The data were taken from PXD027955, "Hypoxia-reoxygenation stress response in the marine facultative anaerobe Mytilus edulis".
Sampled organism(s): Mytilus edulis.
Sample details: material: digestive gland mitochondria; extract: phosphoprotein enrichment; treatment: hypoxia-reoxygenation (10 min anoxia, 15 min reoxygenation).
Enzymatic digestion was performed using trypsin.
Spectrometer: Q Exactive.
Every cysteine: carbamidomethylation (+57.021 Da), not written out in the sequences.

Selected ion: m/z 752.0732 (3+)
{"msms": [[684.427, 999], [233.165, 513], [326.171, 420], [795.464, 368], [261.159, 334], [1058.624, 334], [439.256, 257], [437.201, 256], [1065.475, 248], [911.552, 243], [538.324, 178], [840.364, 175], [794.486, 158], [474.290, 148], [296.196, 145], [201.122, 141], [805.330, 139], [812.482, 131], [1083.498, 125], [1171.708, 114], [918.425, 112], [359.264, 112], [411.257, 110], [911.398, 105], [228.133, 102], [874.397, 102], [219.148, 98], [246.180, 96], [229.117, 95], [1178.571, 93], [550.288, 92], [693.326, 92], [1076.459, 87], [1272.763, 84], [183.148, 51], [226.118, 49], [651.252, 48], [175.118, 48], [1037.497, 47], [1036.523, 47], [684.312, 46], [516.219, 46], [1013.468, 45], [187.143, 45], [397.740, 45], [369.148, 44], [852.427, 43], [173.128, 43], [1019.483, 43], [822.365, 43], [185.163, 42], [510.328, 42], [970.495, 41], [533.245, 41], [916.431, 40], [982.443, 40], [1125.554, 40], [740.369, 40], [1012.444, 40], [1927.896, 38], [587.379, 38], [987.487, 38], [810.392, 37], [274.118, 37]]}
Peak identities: 246.18 is y2 +VK, 359.26 is y3 +L, 474.29 is y4 +D, 587.38 is y5 +L, 684.43 is y6 +P, 812.48 is y7 +Q, 911.55 is y8 +V, 1058.62 is y9 +F, 1171.71 is y10 +L, 1272.76 is y11 +T, 261.16 is b2 +FL, 693.33 is b8, 840.36 is b9 +M(+15.99), 911.40 is b10 +A, 982.44 is b11 +A, 1083.50 is b12 +T, 794.49 is y7-H2O, 795.46 is y7-NH3, 397.74 is y7-H2O(2+), 822.37 is b9-H2O, 1065.48 is b12-H2O, 1178.57 is b13-H2O, 233.17 is a2, 201.12 is int(LD-CO), 226.12 is int(QP), 228.13 is int(VQ), 229.12 is int(LD), 326.17 is int(PLD), 439.26 is int(PLDL), 538.32 is int(PLDLV)
Best hit: FLFGGGGGM(+15.99)AATLFVQPLDLVK [confident]
Modifications: oxidation on M9
Formula: C106H164N24O28S
Monoisotopic mass: 2253.1868 Da
Error: +4.9 ppm
Intensity explained: 73%
Bond coverage: 14 of 21
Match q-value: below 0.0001
From protein: Mitochondrial 2-oxoglutarate/malate carrier protein (MEDL_28930, A0A8S3S3E6)
Residues: 13-34
Neutral mass: 2253.198 Da